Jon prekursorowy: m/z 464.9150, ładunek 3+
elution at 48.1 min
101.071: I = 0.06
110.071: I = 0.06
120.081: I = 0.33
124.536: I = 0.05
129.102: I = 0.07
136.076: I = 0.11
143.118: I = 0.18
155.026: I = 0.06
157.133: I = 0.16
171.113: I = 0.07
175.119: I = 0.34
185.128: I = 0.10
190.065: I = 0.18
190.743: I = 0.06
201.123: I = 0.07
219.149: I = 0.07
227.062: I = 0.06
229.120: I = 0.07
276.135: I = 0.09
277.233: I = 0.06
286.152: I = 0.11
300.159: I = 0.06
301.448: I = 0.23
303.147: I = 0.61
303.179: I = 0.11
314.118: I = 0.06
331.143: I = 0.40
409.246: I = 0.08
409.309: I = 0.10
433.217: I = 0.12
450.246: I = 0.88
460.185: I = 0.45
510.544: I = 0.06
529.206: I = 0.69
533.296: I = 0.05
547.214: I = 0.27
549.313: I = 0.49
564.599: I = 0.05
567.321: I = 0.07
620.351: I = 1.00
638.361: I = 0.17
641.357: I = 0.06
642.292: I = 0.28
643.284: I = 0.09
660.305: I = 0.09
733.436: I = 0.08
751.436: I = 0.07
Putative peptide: (+57.02)-C(+57.02)IESLIAVFQR (75%)
Observed mass: 1391.723 Da
Fragment matches:
101.071: I = 0.06 [immonium Q]
110.071: I = 0.06 [?]
120.081: I = 0.33 [immonium F]
124.536: I = 0.05 [?]
129.102: I = 0.07 [?]
136.076: I = 0.11 [?]
143.118: I = 0.18 [internal AV-CO]
155.026: I = 0.06 [?]
157.133: I = 0.16 [internal IA-CO]
171.113: I = 0.07 [internal AV]
175.119: I = 0.34 [y1]
185.128: I = 0.10 [internal IA]
190.065: I = 0.18 [a1]
190.743: I = 0.06 [?]
201.123: I = 0.07 [internal SL]
219.149: I = 0.07 [?]
227.062: I = 0.06 [?]
229.120: I = 0.07 [?]
276.135: I = 0.09 [internal FQ]
277.233: I = 0.06 [?]
286.152: I = 0.11 [y2-NH3]
300.159: I = 0.06 [?]
301.448: I = 0.23 [?]
303.147: I = 0.61 [a2]
303.179: I = 0.11 [y2]
314.118: I = 0.06 [?]
331.143: I = 0.40 [b2]
409.246: I = 0.08 [?]
409.309: I = 0.10 [?]
433.217: I = 0.12 [y3-NH3]
450.246: I = 0.88 [y3]
460.185: I = 0.45 [b3]
510.544: I = 0.06 [?]
529.206: I = 0.69 [b4-H2O]
533.296: I = 0.05 [?]
547.214: I = 0.27 [b4]
549.313: I = 0.49 [y4]
564.599: I = 0.05 [?]
567.321: I = 0.07 [?]
620.351: I = 1.00 [y5]
638.361: I = 0.17 [?]
641.357: I = 0.06 [?]
642.292: I = 0.28 [b5-H2O]
643.284: I = 0.09 [?]
660.305: I = 0.09 [b5]
733.436: I = 0.08 [y6]
751.436: I = 0.07 [?]

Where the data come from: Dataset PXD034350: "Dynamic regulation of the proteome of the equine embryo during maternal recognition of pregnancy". In terms of species, the sample is from Equus caballus. Embryo samples concentrated on 10K Amicon filters, short SDS-PAGE, in-gel reduction, alkylation, LysC and trypsin digestion; nano-LC on a 50 cm C18 EasySpray column coupled to a Q Exactive HF-X, data-dependent acquisition, MaxQuant analysis. Recorded for this sample: material: embryo (conceptus). The sample was digested using trypsin. Fragmented using HCD.